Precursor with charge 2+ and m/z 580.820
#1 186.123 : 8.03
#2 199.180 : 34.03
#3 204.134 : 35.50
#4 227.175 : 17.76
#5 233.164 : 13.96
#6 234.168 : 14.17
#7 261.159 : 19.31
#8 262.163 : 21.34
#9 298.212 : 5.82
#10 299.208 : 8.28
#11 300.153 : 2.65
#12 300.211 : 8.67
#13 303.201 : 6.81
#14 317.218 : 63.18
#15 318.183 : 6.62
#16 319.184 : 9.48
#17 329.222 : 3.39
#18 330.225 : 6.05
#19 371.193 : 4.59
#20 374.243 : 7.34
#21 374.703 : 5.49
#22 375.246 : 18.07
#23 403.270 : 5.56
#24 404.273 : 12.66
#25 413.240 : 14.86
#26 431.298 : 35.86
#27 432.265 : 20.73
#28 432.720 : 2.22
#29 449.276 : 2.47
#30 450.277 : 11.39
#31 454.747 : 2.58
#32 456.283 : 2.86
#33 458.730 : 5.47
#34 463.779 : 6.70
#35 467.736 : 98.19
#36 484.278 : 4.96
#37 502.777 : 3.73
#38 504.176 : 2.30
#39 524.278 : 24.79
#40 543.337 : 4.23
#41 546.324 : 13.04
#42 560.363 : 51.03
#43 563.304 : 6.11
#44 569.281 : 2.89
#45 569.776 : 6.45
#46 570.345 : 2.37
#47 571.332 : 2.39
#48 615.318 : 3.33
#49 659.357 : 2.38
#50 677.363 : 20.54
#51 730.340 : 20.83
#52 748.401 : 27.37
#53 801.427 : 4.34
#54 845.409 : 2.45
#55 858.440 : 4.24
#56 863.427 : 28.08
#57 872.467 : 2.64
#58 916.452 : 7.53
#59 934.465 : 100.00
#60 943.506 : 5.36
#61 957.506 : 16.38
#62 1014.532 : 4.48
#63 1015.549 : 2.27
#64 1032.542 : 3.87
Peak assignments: y2 +GK (204.134), y3 +V (303.201), y4 +K (431.298), y5 +D (546.324), y6 +M (677.363), y7 +A (748.401), y7^2 (374.703), y8 +D (863.427), y9 +A (934.465), y9^2 (467.736), y10^2 +I (524.278), b2 +LI (227.175), b3 +A (298.212), b4 +D (413.240), b5 +A (484.278), b6 +M (615.318), b7 +D (730.340), b8 +K (858.440), b9 +V (957.506), b10 +G (1014.532), y2-H2O (186.123), y6-H2O (659.357), y9-H2O (916.452), y9-H2O^2 (458.730), a2 (199.180), a5 (456.283), internal IAD (300.153), internal IADA (371.193)
What it could be:
1) LIADAMDKVGK - high, 99%
Formula: C50H89N13O16S; Theoretical neutral mass: 1159.6271 Da; Intensity explained: 60%

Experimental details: Sample details: organism: acid mine drainage microbial community; material: biofilm; time: time point 0; setting: laboratory bioreactor, 40 °C, aerobic. Digestion enzyme: trypsin. How were the spectra acquired? On LTQ Orbitrap Velos, using CID.